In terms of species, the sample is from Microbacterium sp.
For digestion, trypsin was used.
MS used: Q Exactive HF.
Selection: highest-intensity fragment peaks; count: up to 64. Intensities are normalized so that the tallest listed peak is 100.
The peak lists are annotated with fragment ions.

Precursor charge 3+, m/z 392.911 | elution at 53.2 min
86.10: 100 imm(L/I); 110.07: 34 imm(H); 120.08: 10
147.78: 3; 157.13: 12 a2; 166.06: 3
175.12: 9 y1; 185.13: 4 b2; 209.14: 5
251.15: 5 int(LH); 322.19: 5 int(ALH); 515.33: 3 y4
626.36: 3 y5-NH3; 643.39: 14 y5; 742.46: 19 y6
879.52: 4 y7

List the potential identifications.
LALHVQNLLR
Chance of being right: 0.99

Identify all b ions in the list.
b2.